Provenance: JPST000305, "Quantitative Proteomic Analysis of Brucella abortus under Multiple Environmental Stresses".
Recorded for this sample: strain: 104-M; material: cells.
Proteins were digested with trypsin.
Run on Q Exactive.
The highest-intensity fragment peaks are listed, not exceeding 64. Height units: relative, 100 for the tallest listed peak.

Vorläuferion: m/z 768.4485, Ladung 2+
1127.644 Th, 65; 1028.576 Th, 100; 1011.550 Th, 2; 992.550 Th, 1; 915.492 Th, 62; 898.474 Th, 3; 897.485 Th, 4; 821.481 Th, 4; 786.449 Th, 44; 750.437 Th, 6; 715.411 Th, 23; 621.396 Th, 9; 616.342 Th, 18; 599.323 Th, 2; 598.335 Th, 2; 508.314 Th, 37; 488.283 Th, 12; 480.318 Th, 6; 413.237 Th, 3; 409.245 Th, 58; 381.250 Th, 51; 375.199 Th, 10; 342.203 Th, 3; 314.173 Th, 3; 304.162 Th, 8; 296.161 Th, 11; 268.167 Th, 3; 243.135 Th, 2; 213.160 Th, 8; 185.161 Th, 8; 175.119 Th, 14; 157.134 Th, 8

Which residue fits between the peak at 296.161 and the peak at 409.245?
Difference 113.084, in line with leucine or isoleucine (L/I) (residue mass 113.084).

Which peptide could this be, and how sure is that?
(pyro)-QLAIVLEAVQLAER, probability 99%

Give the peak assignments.
175.12 y1, 213.16 int IV, 243.14 int LE, 268.17 a3, 296.16 b3, 304.16 y2, 314.17 int LEA, 342.20 int VLE, 375.20 y3, 381.25 a4, 409.25 b4, 413.24 int VLEA, 480.32 a5, 488.28 y4, 508.31 b5, 598.34 y5-18, 616.34 y5, 621.40 b6, 715.41 y6, 750.44 b7, 786.45 y7, 821.48 b8, 897.49 y8-18, 915.49 y8, 1011.55 y9-17, 1028.58 y9, 1127.64 y10

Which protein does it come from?
Small ribosomal subunit protein uS4 (rpsD, Q57DS5), residues 149 to 162.

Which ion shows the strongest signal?
The ion y9 accounts for m/z 1028.576: the last 9 residues (LEAVQLAER), charge 1+.

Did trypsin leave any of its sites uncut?
It has none.

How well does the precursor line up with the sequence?
We calculate m/z 768.4432, so the error is +6.9 ppm.